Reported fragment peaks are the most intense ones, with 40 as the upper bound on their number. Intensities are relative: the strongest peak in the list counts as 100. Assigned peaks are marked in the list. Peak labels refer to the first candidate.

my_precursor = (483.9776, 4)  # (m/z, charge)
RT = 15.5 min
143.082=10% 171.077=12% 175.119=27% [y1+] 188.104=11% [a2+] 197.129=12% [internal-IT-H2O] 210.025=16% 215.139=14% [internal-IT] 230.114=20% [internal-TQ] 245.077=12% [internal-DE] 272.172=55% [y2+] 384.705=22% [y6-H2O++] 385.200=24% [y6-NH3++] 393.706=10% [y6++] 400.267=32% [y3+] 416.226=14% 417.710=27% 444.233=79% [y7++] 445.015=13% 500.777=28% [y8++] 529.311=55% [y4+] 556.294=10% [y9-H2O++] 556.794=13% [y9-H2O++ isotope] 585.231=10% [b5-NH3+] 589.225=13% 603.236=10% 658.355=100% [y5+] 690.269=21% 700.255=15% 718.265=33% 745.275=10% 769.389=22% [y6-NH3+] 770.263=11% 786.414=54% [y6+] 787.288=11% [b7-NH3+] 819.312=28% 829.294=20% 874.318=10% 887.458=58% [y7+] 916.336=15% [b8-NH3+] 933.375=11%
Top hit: NTDRDSDEITQEEKPR - confident, 99%
Chemical formula: C76H125N25O34
Calculated monoisotopic mass: 1931.8821 Da
Precursor error: -0.4 ppm
Intensity explained: 72%
Cleavages seen: 8 of 15
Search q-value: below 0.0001
Stretches of unproven order: N1-E8

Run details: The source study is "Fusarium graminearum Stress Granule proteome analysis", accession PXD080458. Sample: Fusarium graminearum. Sample conditions: extract: stress granule-enriched fraction. Digested with trypsin. Instrument: Q Exactive.